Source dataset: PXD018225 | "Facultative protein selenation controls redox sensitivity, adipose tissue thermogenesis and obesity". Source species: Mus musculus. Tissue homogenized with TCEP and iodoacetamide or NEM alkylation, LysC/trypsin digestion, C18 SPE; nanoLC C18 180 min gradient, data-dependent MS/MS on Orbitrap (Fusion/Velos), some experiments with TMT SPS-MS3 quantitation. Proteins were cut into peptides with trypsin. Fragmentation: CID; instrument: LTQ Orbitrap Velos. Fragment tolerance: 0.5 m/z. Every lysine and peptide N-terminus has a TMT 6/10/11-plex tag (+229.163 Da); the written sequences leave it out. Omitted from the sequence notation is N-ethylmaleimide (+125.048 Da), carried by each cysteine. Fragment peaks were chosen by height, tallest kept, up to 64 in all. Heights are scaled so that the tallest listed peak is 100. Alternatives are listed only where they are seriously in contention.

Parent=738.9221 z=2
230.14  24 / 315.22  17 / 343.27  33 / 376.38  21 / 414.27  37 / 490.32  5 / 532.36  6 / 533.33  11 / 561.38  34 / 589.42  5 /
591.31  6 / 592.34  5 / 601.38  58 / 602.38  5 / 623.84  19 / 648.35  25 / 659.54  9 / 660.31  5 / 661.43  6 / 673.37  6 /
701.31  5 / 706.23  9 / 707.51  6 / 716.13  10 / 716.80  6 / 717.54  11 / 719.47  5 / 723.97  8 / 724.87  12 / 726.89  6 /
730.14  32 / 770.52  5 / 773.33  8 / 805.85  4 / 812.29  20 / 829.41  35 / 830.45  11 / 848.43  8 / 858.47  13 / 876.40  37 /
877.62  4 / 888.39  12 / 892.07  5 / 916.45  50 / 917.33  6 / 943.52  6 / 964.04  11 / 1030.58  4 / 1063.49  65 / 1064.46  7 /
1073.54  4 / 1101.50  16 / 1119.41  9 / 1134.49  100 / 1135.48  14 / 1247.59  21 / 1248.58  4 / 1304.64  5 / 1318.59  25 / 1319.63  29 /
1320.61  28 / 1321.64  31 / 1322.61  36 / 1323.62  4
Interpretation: IAFSCPQK
How sure: very high
Could also be: n/a
Chemical formula: C62[13C]8H111N13[15N]2O17S
Mass error: +5.7 ppm
Intensity explained: 59%
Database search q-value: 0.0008
Protein: Glyoxalase domain-containing protein 4 (Glod4, Q9CPV4)
Taxon: Mus musculus
Observed mass: 1475.830 Da
Peaks accounted for:
230.14  24 <?> / 315.22  17 <a1> / 343.27  33 <b1> / 376.38  21 <y1> / 414.27  37 <b2> / 490.32  5 <?> / 532.36  6 <y6^2+> / 533.33  11 <a3> / 561.38  34 <b3> / 589.42  5 <?> /
591.31  6 <?> / 592.34  5 <?> / 601.38  58 <y3> / 602.38  5 <y3 isotope> / 623.84  19 <?> / 648.35  25 <b4> / 659.54  9 <?> / 660.31  5 <?> / 661.43  6 <?> / 673.37  6 <?> /
701.31  5 <?> / 706.23  9 <?> / 707.51  6 <?> / 716.13  10 <?> / 716.80  6 <?> / 717.54  11 <?> / 719.47  5 <?> / 723.97  8 <?> / 724.87  12 <?> / 726.89  6 <?> /
730.14  32 <precursor-H2O^2+> / 770.52  5 <?> / 773.33  8 <?> / 805.85  4 <?> / 812.29  20 <?> / 829.41  35 <y4> / 830.45  11 <y4 isotope> / 848.43  8 <a5> / 858.47  13 <b5-H2O> / 876.40  37 <b5> /
877.62  4 <?> / 888.39  12 <?> / 892.07  5 <?> / 916.45  50 <y5> / 917.33  6 <y5 isotope> / 943.52  6 <?> / 964.04  11 <?> / 1030.58  4 <?> / 1063.49  65 <y6> / 1064.46  7 <y6 isotope> /
1073.54  4 <a7> / 1101.50  16 <b7> / 1119.41  9 <?> / 1134.49  100 <y7> / 1135.48  14 <y7 isotope> / 1247.59  21 <?> / 1248.58  4 <?> / 1304.64  5 <?> / 1318.59  25 <?> / 1319.63  29 <?> /
1320.61  28 <?> / 1321.64  31 <?> / 1322.61  36 <?> / 1323.62  4 <?>